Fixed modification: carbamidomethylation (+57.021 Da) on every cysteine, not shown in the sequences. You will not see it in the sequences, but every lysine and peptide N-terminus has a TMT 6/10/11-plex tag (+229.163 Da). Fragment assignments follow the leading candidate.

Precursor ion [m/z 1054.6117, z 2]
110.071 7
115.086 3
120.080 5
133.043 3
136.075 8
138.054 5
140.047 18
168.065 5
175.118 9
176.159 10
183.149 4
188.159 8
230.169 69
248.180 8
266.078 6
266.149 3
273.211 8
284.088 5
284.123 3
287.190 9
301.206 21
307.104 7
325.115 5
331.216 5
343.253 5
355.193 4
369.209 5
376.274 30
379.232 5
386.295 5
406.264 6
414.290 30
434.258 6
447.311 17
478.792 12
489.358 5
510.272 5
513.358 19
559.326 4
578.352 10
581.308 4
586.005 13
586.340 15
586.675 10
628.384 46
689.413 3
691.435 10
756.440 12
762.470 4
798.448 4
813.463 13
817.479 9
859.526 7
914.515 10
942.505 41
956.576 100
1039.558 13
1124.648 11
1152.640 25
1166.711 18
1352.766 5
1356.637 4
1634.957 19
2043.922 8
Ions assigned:
y1 +K	376.274
y2 +A	447.311
y3 +M	578.352
y4 +L	691.435
y5 +A	762.470
y6 +P	859.526
y7 +P	956.576
y9 +PI	1166.711
y11 +GE	1352.766
b1 +A	301.206
b2 +L	414.290
b3 +V	513.358
b4 +D	628.384
b5 +Q	756.440
b6 +G	813.463
b7 +E	942.505
b8 +P	1039.558
b9 +I	1152.640
a1	273.211
a2	386.295
a7	914.515
a9	1124.648
int. PPA	266.149
int. GEP	284.123
int. IPPA	379.232
int. PPALM	510.272
int. PPALMA	581.308
tag ion	230.169
Call: ALVDQGEPIPPALMAK, 0.99
PTMs: only the fixed ones | Elemental formula: C90[13C]8H164N20[15N]2O26S | Calculated monoisotopic mass: 2107.2117 Da | Share of listed intensity explained: 68% | Bonds covered: 15 of 15 | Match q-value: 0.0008

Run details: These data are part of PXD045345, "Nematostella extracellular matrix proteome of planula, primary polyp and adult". Sample source (organism): Nematostella vectensis. Sample conditions: material: decellularized mesoglea (extracellular matrix). The peptides result from digestion with trypsin. Spectra were acquired on Q Exactive.